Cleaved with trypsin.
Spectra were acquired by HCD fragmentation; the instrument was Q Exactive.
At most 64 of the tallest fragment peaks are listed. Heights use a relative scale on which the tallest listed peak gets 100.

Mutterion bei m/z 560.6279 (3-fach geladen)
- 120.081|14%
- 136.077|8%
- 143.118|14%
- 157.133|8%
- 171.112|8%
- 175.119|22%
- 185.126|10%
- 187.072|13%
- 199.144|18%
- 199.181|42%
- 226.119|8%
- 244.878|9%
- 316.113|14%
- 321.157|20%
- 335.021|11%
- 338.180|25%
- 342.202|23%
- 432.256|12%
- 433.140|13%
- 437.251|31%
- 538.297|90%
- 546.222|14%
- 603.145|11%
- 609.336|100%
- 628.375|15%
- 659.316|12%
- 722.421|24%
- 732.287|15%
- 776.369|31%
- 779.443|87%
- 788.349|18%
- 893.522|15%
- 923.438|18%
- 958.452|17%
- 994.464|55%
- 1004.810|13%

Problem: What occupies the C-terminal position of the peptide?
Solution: Arginine [R].

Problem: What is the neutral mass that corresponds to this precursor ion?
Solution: Mass (neutral) 1678.862 Da, computed as (m/z − 1.00728) × 3.

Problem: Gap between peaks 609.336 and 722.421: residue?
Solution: Subtraction gives 113.085, which matches the residue mass of leucine or isoleucine (L/I) (113.084).

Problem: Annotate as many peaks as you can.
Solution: 175.119 y1 +R, 338.180 y2 +Y, 437.251 y3 +V, 538.297 y4 +T, 609.336 y5 +A, 722.421 y6 +L, 779.443 y7 +G, 342.202 b3 +LID, 659.316 b6 +MGE, 788.349 b7 +E, 958.452 b9 +IG, 321.157 y2-NH3, 199.181 a2, 143.118 int(IG-CO), 171.112 int(IG), 187.072 int(GE), 316.113 int(GEE), 433.140 int(DMGE), 136.077 imm. Y

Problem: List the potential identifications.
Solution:
* LIDMGEEIGLATVYR	very high, 99%

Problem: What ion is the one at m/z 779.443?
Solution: At m/z 779.443 the ion is y7, which denotes the last 7 residues (GLATVYR), charge 1+.

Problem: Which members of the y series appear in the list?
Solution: y1, y2, y3, y4, y5, y6 and y7.